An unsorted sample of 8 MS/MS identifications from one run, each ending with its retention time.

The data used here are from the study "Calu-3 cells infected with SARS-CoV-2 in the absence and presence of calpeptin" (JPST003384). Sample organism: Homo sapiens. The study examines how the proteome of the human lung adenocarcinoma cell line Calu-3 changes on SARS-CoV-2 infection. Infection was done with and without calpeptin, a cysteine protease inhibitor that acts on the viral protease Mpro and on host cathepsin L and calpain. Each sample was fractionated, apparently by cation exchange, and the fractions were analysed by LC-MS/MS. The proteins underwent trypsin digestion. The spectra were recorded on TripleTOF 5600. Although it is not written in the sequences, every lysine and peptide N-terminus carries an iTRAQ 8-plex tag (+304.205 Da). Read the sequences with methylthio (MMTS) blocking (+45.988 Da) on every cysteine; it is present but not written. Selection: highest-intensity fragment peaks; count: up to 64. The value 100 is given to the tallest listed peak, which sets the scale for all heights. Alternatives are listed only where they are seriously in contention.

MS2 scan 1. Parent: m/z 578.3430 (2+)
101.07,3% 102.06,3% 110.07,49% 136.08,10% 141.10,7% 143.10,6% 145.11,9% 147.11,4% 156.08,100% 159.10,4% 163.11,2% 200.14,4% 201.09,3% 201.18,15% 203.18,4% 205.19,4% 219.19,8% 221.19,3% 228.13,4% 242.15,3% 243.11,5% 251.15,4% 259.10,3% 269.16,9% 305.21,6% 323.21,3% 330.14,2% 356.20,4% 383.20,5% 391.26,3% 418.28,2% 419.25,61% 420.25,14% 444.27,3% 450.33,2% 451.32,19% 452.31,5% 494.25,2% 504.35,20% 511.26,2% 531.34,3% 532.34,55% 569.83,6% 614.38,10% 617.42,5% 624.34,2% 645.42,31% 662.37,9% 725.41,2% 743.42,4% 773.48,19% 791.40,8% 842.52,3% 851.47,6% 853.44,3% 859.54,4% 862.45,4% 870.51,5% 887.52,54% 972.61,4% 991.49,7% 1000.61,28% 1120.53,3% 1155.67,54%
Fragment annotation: 156.08 is y1+ +H | 269.16 is y2+ +I | 383.20 is y3+ +N | 511.26 is y4+ +Q | 624.34 is y5+ +L | 419.25 is b1+ +N | 532.34 is b2+ +L | 645.42 is b3+ +L | 773.48 is b4+ +Q | 887.52 is b5+ +N | 1000.61 is b6+ +I | 251.15 is y2-H2O+ | 870.51 is b5-NH3+ | 391.26 is a1+ | 504.35 is a2+ | 617.42 is a3+ | 972.61 is a6+ | 569.83 is precursor-NH3++ | 1155.67 is precursor+ | 242.15 is LQ internal | 110.07 is immonium H | 305.21 is cleaved tag
Top candidate: NLLQNIH (high)
tR = 38.6 min

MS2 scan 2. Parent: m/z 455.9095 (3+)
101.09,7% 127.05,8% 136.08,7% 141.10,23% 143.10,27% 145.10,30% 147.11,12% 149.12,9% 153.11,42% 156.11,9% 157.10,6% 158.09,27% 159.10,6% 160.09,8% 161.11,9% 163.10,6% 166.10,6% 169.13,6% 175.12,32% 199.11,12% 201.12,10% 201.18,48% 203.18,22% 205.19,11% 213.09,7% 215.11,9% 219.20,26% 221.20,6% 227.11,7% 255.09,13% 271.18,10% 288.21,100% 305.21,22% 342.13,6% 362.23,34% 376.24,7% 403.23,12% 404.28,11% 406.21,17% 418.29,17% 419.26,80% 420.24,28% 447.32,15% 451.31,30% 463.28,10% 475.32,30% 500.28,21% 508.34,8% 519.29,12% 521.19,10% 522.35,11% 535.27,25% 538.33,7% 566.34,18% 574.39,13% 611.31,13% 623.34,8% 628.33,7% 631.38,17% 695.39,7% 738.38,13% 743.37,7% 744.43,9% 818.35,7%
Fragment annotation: 175.12 is y1+ +R | 288.21 is y2+ +I | 403.23 is y3+ +D | 500.28 is y4+ +P | 743.37 is y6+ +DQ | 419.26 is b1+ +N | 623.34 is b3+ +FG | 738.38 is b4+ +D | 271.18 is y2-NH3+ | 611.31 is y5-NH3+ | 538.33 is a2+
Top candidate: NFGDQPDIR (high)
tR = 32.9 min

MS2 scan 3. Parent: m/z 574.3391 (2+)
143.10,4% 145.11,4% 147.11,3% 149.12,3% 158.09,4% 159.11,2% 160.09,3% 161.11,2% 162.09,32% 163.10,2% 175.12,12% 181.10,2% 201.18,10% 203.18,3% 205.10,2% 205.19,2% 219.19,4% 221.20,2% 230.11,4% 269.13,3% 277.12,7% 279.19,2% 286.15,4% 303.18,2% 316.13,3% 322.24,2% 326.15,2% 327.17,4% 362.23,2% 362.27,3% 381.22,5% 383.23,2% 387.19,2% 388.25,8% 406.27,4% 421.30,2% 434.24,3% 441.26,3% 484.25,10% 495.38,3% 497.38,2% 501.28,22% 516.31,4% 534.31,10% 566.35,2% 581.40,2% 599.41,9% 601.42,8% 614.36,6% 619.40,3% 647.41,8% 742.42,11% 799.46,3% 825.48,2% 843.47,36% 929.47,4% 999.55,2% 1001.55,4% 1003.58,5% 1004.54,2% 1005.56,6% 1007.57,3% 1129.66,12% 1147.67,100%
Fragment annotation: 175.12 is y1+ +R | 303.18 is y2+ +Q | 501.28 is y4+ +PT | 614.36 is y5+ +I | 742.42 is y6+ +Q | 406.27 is b1+ +T | 534.31 is b2+ +Q | 647.41 is b3+ +I | 286.15 is y2-NH3+ | 387.19 is y3-NH3+ | 484.25 is y4-NH3+ | 516.31 is b2-H2O+ | 619.40 is a3+ | 1147.67 is precursor+
Top candidate: TQIPTQR (high)
tR = 25.8 min

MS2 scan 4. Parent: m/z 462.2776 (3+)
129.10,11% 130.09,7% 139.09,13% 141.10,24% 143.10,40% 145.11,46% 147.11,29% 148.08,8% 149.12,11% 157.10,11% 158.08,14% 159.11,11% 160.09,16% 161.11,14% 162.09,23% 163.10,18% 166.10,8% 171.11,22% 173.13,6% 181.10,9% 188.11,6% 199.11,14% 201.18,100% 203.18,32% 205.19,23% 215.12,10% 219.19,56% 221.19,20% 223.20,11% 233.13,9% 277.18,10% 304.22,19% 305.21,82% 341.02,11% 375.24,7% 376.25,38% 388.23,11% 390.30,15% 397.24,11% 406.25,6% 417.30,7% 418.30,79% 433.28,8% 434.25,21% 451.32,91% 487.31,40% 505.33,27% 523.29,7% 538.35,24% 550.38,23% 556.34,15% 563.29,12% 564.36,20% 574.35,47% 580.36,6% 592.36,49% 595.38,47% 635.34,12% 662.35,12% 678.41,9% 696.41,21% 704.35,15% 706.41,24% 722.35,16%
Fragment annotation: 451.32 is y1+ +K | 538.35 is y2+ +S | 595.38 is y3+ +G | 696.41 is y4+ +T | 397.24 is y5++ +P | 418.30 is b1+ +I | 505.33 is b2+ +S | 592.36 is b3+ +S | 678.41 is y4-H2O+ | 388.23 is y5-H2O++ | 487.31 is b2-H2O+ | 574.35 is b3-H2O+ | 390.30 is a1+ | 564.36 is a3+ | 305.21 is cleaved tag
Top candidate: ISSPTGSK (high)
tR = 28.1 min

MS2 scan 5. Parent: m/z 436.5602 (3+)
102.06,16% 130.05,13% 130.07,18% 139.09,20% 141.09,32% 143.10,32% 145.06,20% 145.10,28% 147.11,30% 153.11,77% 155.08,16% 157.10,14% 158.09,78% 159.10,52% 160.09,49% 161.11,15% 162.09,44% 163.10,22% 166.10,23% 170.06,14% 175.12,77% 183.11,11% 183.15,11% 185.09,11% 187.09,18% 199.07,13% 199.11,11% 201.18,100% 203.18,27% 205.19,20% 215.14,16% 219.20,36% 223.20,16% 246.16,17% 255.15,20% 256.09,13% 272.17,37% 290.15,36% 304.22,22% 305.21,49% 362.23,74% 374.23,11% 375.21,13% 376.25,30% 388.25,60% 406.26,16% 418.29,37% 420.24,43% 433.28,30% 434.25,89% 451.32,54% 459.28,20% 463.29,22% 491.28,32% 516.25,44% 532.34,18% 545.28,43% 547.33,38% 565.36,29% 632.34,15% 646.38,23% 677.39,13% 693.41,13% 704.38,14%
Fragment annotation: 175.12 is y1+ +R | 272.17 is y2+ +P | 545.28 is y4+ +SW | 362.23 is b1+ +G | 491.28 is b2+ +E | 255.15 is y2-NH3+ | 463.29 is a2+ | 102.06 is immonium E
Top candidate: GESGQSWPR (high)
tR = 28.4 min

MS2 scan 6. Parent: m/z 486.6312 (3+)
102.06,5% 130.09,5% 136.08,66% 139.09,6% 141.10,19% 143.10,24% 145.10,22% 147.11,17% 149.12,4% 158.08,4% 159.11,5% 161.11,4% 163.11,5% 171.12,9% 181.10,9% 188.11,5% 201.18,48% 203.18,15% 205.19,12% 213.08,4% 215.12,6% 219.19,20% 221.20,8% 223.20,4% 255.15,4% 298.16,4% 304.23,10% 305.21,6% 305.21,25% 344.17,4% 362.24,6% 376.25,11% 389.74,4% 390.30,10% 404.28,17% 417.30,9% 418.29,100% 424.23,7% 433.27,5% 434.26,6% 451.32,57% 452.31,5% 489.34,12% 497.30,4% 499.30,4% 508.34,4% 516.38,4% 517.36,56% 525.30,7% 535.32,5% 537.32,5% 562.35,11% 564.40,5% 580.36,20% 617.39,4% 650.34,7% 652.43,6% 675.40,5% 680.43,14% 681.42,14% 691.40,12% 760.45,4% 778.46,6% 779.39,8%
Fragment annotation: 451.32 is y1+ +K | 580.36 is y2+ +E | 778.46 is y4+ +PT | 389.74 is y4++ | 418.29 is b1+ +I | 517.36 is b2+ +V | 680.43 is b3+ +Y | 562.35 is y2-H2O+ | 760.45 is y4-H2O+ | 390.30 is a1+ | 652.43 is a3+ | 102.06 is immonium E | 136.08 is immonium Y | 305.21 is cleaved tag
Top candidate: IVYPTEK (high)
tR = 36.5 min

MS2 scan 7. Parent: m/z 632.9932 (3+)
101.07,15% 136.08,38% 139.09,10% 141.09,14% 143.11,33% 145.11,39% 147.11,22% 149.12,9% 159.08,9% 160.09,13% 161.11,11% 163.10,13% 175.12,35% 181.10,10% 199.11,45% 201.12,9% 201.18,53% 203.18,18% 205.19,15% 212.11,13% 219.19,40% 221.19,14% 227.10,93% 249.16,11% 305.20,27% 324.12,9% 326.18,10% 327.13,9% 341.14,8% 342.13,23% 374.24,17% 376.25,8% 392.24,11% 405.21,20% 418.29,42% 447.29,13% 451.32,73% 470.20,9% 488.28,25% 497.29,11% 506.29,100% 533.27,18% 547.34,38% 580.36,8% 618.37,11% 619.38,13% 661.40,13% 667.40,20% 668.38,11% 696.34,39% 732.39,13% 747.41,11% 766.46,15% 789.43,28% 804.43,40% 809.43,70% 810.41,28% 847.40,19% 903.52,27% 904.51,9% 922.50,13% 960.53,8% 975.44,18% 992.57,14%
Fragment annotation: 175.12 is y1+ +R | 405.21 is y3+ +TE | 533.27 is y4+ +Q | 696.34 is y5+ +Y | 809.43 is y6+ +L | 922.50 is y7+ +I | 392.24 is b1+ +S | 506.29 is b2+ +N | 732.39 is b4+ +PE | 847.40 is b5+ +D | 904.51 is y7-H2O+ | 488.28 is b2-H2O+ | 324.12 is PED-H2O internal | 342.13 is PED internal | 136.08 is immonium Y
Top candidate: SNPEDQILYQTER (high)
Likely also present: LEAEGVPEVSEK, 3+, precursor 632.36. Ions: 451.32 is y1+ | 580.36 is y2+ | 667.40 is y3+ | 766.46 is y4+ | 903.52 is b6+ | 992.57 is y6+
tR = 39.8 min

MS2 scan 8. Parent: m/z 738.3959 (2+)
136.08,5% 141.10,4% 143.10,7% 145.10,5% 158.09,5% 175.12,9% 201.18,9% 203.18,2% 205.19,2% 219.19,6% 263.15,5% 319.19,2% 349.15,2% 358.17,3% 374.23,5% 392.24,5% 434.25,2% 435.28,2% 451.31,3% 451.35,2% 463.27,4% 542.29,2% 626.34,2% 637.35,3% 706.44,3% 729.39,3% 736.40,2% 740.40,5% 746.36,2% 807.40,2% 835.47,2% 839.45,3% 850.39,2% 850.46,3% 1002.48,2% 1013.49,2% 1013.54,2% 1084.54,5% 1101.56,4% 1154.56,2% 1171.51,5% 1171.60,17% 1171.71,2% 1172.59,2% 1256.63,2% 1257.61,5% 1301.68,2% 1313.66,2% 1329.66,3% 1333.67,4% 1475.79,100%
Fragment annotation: 175.12 is y1+ +R | 736.40 is y6+ | 850.46 is y7+ +N | 1013.49 is y8+ +Y | 1084.54 is y9+ +A | 626.34 is b3+ +SAY | 740.40 is b4+ +N | 839.45 is b5+ +V | 1301.68 is b9+ | 358.17 is y3-NH3+ | 435.28 is a2+ | 729.39 is precursor-H2O++ | 1475.79 is precursor+ | 136.08 is immonium Y
Top candidate: SAYNVYVAER (high)
tR = 35.7 min